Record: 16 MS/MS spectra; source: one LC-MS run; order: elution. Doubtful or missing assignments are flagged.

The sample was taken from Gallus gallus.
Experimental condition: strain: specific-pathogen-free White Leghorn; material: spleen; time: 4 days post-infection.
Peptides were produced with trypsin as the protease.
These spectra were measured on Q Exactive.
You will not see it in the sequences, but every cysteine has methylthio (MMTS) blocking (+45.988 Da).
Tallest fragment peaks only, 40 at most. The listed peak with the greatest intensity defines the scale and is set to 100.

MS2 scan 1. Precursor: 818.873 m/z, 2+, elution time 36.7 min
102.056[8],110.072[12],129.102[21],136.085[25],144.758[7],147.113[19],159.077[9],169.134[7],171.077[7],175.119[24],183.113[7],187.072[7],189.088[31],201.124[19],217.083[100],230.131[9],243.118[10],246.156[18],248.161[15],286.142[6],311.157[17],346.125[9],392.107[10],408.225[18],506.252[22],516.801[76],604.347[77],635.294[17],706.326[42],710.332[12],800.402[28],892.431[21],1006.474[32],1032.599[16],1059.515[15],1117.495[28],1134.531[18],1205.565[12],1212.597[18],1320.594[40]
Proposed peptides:
#1 SEVN(deam)AQNSVAEEETK selected as M+1 | 90%
PTMs: deamidation on N4
Monoisotopic mass: 1634.7271 Da
Intensity explained: 52%
Source protein: Caldesmon (CALD1, P12957)
Taxon: Gallus gallus
Ion assignments: {"immonium E": 102.056, "y1-H2O": 129.102, "y1": 147.113, "int. N(deam)A-CO": 159.077, "int. N(deam)A": 187.072, "a2": 189.088, "b2": 217.083, "y2": 248.161, "int. VN(deam)A": 286.142, "y4": 506.252, "y5": 635.294, "y6": 706.326, "y13(2+)": 710.332, "y8": 892.431, "y9": 1006.474, "y10-NH3": 1117.495, "y10": 1134.531, "y11": 1205.565, "y12": 1320.594}

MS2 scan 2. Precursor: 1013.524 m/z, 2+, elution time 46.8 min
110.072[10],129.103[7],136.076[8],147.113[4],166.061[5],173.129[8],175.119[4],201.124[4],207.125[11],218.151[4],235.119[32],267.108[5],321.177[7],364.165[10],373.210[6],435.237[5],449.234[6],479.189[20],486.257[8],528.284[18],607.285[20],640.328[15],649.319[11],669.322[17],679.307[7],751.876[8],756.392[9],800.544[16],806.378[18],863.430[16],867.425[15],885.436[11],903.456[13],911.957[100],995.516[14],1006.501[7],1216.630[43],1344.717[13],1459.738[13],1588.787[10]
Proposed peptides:
#1 SLPHEDKPLSLHGYQSSK selected as M+3 | 99%
PTMs: none
Monoisotopic mass: 2022.0171 Da
Intensity explained: 72%
Source protein: Cystatin B (CSTB, A0A8V0ZER2)
Taxon: Gallus gallus
Ion assignments: {"immonium H": 110.072, "y1-H2O": 129.103, "immonium Y": 136.076, "y1": 147.113, "a2": 173.129, "b2": 201.124, "int. PH-CO": 207.125, "int. PH": 235.119, "int. HE": 267.108, "y3": 321.177, "b4": 435.237, "y4": 449.234, "int. PHED": 479.189, "int. PHEDK": 607.285, "y6": 669.322, "b6": 679.307, "y7": 806.378, "y15(2+)": 863.430, "y16-NH3(2+)": 903.456, "y16(2+)": 911.957, "y9": 1006.501, "y11": 1216.630, "y12": 1344.717, "y13": 1459.738, "y14": 1588.787}

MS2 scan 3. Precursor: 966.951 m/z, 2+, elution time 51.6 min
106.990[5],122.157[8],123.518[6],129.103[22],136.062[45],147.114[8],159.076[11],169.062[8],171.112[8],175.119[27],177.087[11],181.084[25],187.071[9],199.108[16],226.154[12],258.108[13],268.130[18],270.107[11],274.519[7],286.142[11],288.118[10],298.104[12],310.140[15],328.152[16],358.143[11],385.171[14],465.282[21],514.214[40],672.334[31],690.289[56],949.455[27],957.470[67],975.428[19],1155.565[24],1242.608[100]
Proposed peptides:
#1 KPEMVSPTSPTSPTEGEAS selected as M+1 | 90%
PTMs: none
Monoisotopic mass: 1930.8830 Da
Intensity explained: 66%
Source protein: Cytoplasmic dynein 1 light intermediate chain 1 (DYNC1LI1, Q90828)
Taxon: Gallus gallus
Ion assignments: {"y2-H2O": 159.076, "int. EG-H2O": 169.062, "int. PT-CO": 171.112, "y2": 177.087, "int. EG": 187.071, "int. PT": 199.108, "b2": 226.154, "int. GEA": 258.108, "int. SPT-H2O": 268.130, "int. SPT": 286.142, "y3-H2O": 288.118, "int. PEM": 358.143, "int. PTEG": 385.171, "int. PTEGE": 514.214, "b6": 672.334, "y7": 690.289, "b9": 957.470, "y10": 975.428, "b11": 1155.565, "b12": 1242.608}

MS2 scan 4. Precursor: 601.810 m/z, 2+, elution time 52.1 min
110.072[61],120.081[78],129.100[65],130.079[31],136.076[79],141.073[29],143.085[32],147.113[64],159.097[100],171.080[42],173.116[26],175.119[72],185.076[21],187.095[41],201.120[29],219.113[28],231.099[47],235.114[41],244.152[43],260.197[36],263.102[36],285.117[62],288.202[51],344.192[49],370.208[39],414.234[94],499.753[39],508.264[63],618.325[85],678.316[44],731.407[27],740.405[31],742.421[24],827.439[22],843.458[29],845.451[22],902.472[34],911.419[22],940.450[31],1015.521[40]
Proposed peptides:
#1 FDLSHGSAQIK | 85%
PTMs: none
Monoisotopic mass: 1201.6091 Da
Intensity explained: 18%
Specificity: one end was not made by the enzyme
Ion assignments: {"immonium H": 110.072, "immonium F": 120.081, "y1": 147.113, "y2": 260.197, "b2": 263.102, "y7": 740.405, "y8": 827.439}

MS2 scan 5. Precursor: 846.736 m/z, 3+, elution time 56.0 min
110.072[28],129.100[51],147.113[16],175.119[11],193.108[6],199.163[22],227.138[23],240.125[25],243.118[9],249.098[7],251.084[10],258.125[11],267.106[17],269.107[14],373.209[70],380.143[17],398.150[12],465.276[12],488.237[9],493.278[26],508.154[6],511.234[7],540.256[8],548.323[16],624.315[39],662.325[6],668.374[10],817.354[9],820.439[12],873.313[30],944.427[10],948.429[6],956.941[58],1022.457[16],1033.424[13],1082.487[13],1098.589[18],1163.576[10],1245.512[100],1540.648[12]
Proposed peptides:
#1 ILEHMPVTNQKPDTDEAEDPEK selected as M+2 | 90%
PTMs: none
Monoisotopic mass: 2535.1799 Da
Intensity explained: 59%
Source protein: RNA helicase (LOC121108097, A0A8V0ZPM1)
Taxon: Gallus gallus
Ion assignments: {"immonium H": 110.072, "y1": 147.113, "int. HM": 269.107, "y3": 373.209, "int. EHM": 398.150, "y4": 488.237, "b4": 493.278, "int. LEHM": 511.234, "b5": 624.315, "int. PVTNQK": 668.374, "y7": 817.354, "b7": 820.439, "y17-NH3(2+)": 948.429, "y17(2+)": 956.941, "y18(2+)": 1022.457, "y9": 1033.424, "b19(2+)": 1082.487, "b10": 1163.576, "y11": 1245.512}

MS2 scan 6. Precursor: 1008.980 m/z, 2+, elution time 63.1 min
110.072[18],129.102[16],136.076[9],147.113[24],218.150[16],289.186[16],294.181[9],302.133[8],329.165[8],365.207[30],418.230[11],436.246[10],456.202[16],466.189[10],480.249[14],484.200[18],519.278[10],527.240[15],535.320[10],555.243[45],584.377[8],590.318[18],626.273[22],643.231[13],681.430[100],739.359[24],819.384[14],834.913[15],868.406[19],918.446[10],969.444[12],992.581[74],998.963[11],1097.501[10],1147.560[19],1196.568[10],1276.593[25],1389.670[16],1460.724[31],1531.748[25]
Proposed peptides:
#1 GMASHAALETQVNDATEAAK selected as M+2 | 99%
PTMs: none
Monoisotopic mass: 2013.9426 Da
Intensity explained: 64%
Source protein: Endoplasmic reticulum transmembrane protein (BCAP29, E1C310)
Taxon: Gallus gallus
Ion assignments: {"immonium H": 110.072, "y1-H2O": 129.102, "y1": 147.113, "y2": 218.150, "y3": 289.186, "int. ATE": 302.133, "y4": 418.230, "a5": 456.202, "b5-H2O": 466.189, "b5": 484.200, "y5": 519.278, "a6": 527.240, "b6": 555.243, "y6": 590.318, "b7": 626.273, "b8": 739.359, "y8": 819.384, "y16(2+)": 834.913, "b9": 868.406, "y9": 918.446, "b10": 969.444, "parent-H2O(2+)": 998.963, "b11": 1097.501, "y11": 1147.560, "b12": 1196.568, "y12": 1276.593, "y13": 1389.670, "y14": 1460.724, "y15": 1531.748}

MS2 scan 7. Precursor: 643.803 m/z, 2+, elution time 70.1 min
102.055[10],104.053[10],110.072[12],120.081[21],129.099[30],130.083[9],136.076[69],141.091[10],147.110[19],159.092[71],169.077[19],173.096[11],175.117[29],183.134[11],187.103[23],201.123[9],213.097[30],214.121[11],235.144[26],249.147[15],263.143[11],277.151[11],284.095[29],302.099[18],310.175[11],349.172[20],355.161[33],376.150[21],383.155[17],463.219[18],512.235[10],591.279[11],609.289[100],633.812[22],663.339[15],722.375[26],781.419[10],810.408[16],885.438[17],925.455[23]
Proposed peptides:
#1 EGDVYLPYDSK selected as M+1 | 99%
PTMs: none
Monoisotopic mass: 1284.5874 Da
Intensity explained: 38%
Ion assignments: {"a1": 102.055, "immonium Y": 136.076, "y1": 147.110, "b3": 302.099, "y3": 349.172, "int. PYD": 376.150, "b4-H2O": 383.155, "y4": 512.235, "y5-H2O": 591.279, "y5": 609.289, "y6": 722.375, "y7": 885.438}

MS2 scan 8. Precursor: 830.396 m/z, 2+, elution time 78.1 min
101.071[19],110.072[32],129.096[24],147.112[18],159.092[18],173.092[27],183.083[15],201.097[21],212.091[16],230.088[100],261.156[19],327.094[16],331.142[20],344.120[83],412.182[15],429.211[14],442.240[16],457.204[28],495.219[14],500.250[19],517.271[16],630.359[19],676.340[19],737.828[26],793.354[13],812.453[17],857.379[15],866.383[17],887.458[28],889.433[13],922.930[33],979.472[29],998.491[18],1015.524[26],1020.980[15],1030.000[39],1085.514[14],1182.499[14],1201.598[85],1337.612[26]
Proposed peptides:
#1 DNNIWQEQLQQNK selected as M+2 | 90%
PTMs: none
Monoisotopic mass: 1656.7856 Da
Intensity explained: 42%
Ion assignments: {"immonium Q": 101.071, "y1": 147.112, "immonium W": 159.092, "y2": 261.156, "b3-NH3": 327.094, "b3": 344.120, "a4": 429.211, "b4": 457.204, "y4-NH3": 500.250, "y4": 517.271, "y5": 630.359, "y7": 887.458, "y8-NH3": 998.491, "y8": 1015.524, "y9": 1201.598}

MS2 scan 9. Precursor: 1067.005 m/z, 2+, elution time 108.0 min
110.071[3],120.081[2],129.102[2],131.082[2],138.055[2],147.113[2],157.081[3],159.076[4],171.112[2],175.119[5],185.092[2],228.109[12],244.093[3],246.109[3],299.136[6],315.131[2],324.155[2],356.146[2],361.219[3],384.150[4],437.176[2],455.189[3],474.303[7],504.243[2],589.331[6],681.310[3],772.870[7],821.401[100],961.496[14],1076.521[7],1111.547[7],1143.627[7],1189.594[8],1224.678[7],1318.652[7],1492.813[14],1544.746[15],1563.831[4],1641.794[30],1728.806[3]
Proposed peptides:
#1 SASASSPPEELDSGLDDLSVR selected as M+1 | 99%
PTMs: none
Monoisotopic mass: 2130.9917 Da
Intensity explained: 74%
Source protein: PALM2-AKAP2 fusion (PALM2AKAP2, A0A8V0XZE8)
Taxon: Gallus gallus
Ion assignments: {"a2": 131.082, "b2": 159.076, "int. GL": 171.112, "y1": 175.119, "int. SP": 185.092, "b3": 246.109, "b4-H2O": 299.136, "int. PPE": 324.155, "int. PEE": 356.146, "y3": 361.219, "y4": 474.303, "y5": 589.331, "int. PPEELD": 681.310, "y14(2+)": 772.870, "y15(2+)": 821.401, "y9": 961.496, "y10": 1076.521, "y11": 1189.594, "y12": 1318.652, "y14": 1544.746, "y15": 1641.794}

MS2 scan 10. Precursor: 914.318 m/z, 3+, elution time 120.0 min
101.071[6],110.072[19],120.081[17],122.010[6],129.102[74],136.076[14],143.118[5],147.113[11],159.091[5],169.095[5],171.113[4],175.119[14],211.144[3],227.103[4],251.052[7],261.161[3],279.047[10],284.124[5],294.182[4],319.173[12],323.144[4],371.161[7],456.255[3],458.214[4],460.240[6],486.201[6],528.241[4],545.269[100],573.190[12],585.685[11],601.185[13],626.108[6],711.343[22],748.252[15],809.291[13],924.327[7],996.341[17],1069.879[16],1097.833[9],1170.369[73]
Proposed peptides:
#1 CEANHFGFGPEGCKPCDCDPEGSR selected as M+2 | 90%
PTMs: only the fixed ones
Monoisotopic mass: 2737.9279 Da
Intensity explained: 69%
Ion assignments: {"immonium H": 110.072, "immonium F": 120.081, "a1": 122.010, "y1": 175.119, "int. PE": 227.103, "a2": 251.052, "b2": 279.047, "int. GPE": 284.124, "y3": 319.173, "int. ANH": 323.144, "y5-NH3": 528.241, "y5": 545.269, "a5": 573.190, "y10(2+)": 585.685, "b5": 601.185, "int. PCDCD": 626.108, "b6": 748.252, "y7": 809.291, "y8": 924.327, "y18(2+)": 996.341, "y19(2+)": 1069.879, "b19(2+)": 1097.833, "y10": 1170.369}

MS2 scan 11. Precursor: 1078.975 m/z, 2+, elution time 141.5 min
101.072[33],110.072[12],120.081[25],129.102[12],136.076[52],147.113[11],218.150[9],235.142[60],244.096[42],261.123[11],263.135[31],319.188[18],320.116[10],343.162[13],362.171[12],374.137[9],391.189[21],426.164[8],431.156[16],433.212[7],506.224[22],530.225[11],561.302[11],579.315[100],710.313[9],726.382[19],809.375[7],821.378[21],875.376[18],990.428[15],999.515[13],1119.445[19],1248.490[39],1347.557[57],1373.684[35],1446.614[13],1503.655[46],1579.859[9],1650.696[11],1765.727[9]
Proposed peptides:
#1 YVQDFGVVEEDCFPYTAK selected as M+1 | 99%
PTMs: only the fixed ones
Monoisotopic mass: 2154.9278 Da
Intensity explained: 72%
Source protein: Dipeptidyl peptidase 1 (CTSC, A0A8V0XNR7)
Taxon: Gallus gallus
Ion assignments: {"immonium Q": 101.072, "immonium F": 120.081, "y1-H2O": 129.102, "immonium Y": 136.076, "y1": 147.113, "y2": 218.150, "a2": 235.142, "int. PY": 261.123, "b2": 263.135, "int. VQD": 343.162, "int. PYT": 362.171, "b4": 506.224, "y5-H2O": 561.302, "y5": 579.315, "b6": 710.313, "y6": 726.382, "b7": 809.375, "y7": 875.376, "y9": 1119.445, "y10": 1248.490, "y11": 1347.557, "y12": 1446.614, "y13": 1503.655, "y14": 1650.696, "y15": 1765.727}

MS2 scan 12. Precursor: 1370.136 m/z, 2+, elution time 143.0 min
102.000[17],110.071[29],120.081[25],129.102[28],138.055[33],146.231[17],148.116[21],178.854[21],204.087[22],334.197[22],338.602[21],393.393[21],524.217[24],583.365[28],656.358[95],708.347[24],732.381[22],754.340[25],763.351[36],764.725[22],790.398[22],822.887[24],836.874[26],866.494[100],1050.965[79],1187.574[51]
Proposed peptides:
#1 KPFPINHGETSDDSFLEDAIEVCK selected as M+2 | 65%
Ion assignments: {"immonium H": 110.071, "immonium F": 120.081, "y1-H2O": 129.102, "y4": 524.217, "b5": 583.365, "y6": 708.347, "b14-H2O(2+)": 754.340, "b14(2+)": 763.351, "b15(2+)": 836.874, "b19(2+)": 1050.965}

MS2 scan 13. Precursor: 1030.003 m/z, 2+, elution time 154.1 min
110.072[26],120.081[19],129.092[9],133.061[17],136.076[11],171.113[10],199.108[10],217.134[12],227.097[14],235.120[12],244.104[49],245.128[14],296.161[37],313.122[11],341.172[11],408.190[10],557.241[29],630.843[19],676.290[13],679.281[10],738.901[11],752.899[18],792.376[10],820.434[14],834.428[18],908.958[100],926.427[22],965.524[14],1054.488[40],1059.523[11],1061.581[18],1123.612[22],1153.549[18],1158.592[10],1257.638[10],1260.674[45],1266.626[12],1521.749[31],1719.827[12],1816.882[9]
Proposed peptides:
#1 DSFTDLLLVGAPTYMGTEK selected as M+1 | 75%
Ion assignments: {"immonium F": 120.081, "immonium Y": 136.076, "b6": 679.281, "b7": 792.376, "y8": 926.427, "y10": 1054.488, "y11": 1153.549, "y12": 1266.626}

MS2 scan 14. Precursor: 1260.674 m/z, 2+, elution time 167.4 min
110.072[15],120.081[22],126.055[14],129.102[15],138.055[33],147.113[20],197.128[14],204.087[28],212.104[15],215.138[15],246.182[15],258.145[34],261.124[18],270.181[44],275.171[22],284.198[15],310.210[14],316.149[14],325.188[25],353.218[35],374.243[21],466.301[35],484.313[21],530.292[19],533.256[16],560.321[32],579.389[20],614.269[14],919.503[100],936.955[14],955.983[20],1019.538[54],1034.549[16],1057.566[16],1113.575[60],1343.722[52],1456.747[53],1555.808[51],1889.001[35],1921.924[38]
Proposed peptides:
#1 VGILTLSDYVTELGHPYVWVQK selected as M+3 | 90%
PTMs: none
Monoisotopic mass: 2516.3315 Da
Intensity explained: 56%
Ion assignments: {"immonium H": 110.072, "a2": 129.102, "y1": 147.113, "int. LT-H2O": 197.128, "int. LT": 215.138, "y2-NH3": 258.145, "int. PY": 261.124, "b3": 270.181, "y2": 275.171, "int. GIL": 284.198, "int. LSD": 316.149, "y3": 374.243, "b5-H2O": 466.301, "b5": 484.313, "y4": 560.321, "b6-H2O": 579.389, "y7": 919.503, "y9": 1113.575, "y12": 1456.747, "y13": 1555.808}

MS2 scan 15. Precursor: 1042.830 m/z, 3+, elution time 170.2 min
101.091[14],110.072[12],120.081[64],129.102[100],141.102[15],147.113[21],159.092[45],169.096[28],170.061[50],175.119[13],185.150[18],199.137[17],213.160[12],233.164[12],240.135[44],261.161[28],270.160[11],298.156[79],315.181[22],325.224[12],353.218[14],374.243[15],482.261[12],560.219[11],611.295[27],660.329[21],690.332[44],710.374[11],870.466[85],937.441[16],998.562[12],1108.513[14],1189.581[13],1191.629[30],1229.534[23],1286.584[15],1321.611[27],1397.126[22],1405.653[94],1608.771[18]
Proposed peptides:
#1 WKPAALEEVSDEFVDNCFKPLGNNDLK selected as M+2 | 90%
PTMs: only the fixed ones
Monoisotopic mass: 3123.4682 Da
Intensity explained: 63%
Source protein: 3-hydroxyisobutyryl-CoA hydrolase, mitochondrial (HIBCH, Q5ZJ60)
Taxon: Gallus gallus
Ion assignments: {"immonium F": 120.081, "y1-H2O": 129.102, "int. PA-CO": 141.102, "y1": 147.113, "immonium W": 159.092, "int. PA": 169.096, "int. PAA": 240.135, "b2-NH3": 298.156, "b2": 315.181, "int. PAAL": 353.218, "int. PAALE": 482.261, "y6": 660.329, "y8": 870.466, "y25(3+)": 937.441, "y9": 998.562, "y23(2+)": 1321.611, "y25-NH3(2+)": 1397.126, "y25(2+)": 1405.653}

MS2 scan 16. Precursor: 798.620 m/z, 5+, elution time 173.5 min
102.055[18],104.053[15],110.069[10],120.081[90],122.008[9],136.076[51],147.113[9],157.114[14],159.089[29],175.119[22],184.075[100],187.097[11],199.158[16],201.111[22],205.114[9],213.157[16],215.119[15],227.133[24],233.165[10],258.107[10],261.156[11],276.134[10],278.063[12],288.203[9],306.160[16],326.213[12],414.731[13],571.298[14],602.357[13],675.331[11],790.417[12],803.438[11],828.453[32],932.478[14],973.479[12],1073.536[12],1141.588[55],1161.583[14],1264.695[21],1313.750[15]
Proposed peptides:
#1 LVLLNDIADVEAFISGAEVAVVGFFQEPESPEVSQLR selected as M+1 | 55%
Ion assignments: {"immonium E": 102.055, "immonium F": 120.081, "y1": 175.119, "b2": 213.157, "int. GAE": 258.107, "y2": 288.203, "y7(2+)": 414.731, "y10(2+)": 571.298, "y5": 602.357, "y7": 828.453, "y10": 1141.588}